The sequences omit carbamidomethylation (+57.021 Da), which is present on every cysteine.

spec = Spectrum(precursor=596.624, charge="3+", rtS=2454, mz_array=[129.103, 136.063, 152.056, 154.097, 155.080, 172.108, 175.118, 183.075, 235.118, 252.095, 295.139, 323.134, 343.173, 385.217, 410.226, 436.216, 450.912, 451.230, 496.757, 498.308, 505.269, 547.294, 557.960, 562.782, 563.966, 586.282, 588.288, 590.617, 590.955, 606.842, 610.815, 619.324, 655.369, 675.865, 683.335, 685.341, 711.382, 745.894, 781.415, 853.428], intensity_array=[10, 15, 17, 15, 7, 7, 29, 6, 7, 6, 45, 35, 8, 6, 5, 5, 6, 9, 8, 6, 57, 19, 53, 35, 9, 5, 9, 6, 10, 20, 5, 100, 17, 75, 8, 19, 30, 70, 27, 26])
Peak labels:
- a2, 172.108
- y1, 175.118
- b2-17, 183.075
- internal-PH, 235.118
- y5^2+, 343.173
- internal-IDR, 385.217
- y3, 451.230
- y8-17^2+, 496.757
- y8^2+, 505.269
- y9^2+, 562.782
- p-98^3+, 563.966
- y4, 588.288
- p-18^3+, 590.617
- p-18^3+ M+1, 590.955
- y10-17^2+, 610.815
- y10^2+, 619.324
- y11^2+, 675.865
- y5, 685.341
- y12^2+, 711.382
- y13-98^2+, 745.894
- y14-98^2+, 781.415
- y7, 853.428
ID: QAS(+79.97)ALIDRPAPHFER 99%
PTMs: phosphorylation on S3
Formula: C75H119N24O25P
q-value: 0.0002
Protein match: Protein 4.1 (EPB41, P11171)
Residues whose order the peaks leave open: Q1-S3, P9-A10, F13-E14

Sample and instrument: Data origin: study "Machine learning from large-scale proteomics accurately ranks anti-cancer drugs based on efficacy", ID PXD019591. The sample was obtained from Homo sapiens. Experimental condition: material: cancer cell line. Peptides were produced with trypsin as the protease. MS used: Q Exactive Plus.